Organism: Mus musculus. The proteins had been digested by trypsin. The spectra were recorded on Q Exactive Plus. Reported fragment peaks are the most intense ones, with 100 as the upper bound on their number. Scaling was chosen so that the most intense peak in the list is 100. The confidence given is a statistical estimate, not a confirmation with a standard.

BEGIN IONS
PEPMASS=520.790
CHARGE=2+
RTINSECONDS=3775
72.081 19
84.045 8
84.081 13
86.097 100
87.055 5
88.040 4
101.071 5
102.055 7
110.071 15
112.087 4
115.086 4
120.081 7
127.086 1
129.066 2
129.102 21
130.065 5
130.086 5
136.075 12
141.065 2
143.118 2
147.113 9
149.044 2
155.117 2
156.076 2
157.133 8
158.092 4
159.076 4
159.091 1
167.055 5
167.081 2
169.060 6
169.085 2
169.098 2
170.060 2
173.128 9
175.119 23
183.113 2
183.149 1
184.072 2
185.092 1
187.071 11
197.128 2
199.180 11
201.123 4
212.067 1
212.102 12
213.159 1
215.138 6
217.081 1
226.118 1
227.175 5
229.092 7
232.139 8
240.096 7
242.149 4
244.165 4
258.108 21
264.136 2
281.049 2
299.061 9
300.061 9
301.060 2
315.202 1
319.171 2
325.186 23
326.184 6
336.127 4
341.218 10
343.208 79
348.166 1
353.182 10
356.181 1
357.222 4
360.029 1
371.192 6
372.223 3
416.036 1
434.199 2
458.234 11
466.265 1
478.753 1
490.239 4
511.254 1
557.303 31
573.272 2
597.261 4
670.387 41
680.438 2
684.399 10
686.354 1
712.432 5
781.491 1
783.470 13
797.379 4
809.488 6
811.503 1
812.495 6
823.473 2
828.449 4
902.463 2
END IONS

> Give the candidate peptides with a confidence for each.
EGAIIVDPAR
Conf.: 0.99

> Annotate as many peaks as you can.
  175.119 y1
  343.208 y3
  458.234 y4
  557.303 y5
  670.387 y6
  783.470 y7
  187.071 b2
  258.108 b3
  371.192 b4
  158.092 y1-NH3
  326.184 y3-NH3
  169.060 b2-H2O
  240.096 b3-H2O
  353.182 b4-H2O
  466.265 b5-H2O
  102.055 a1
  159.076 a2
  101.071 internal GA-CO
  129.066 internal GA
  169.098 internal PA
  199.180 internal II-CO
  213.159 internal IV
  227.175 internal II
  242.149 internal GAI
  72.081 V immonium
  84.045 E-H2O immonium
  86.097 L/I immonium
  88.040 D immonium
  112.087 R-NH3 immonium

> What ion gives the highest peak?
The m/z 86.097 peak is L/I immonium, meaning the immonium ion of leucine or isoleucine.

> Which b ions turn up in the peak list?
b2, b3 and b4.

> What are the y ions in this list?
y1, y3, y4, y5, y6 and y7.

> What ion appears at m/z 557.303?
The ion y5 accounts for m/z 557.303: the last 5 residues (VDPAR), charge 1+.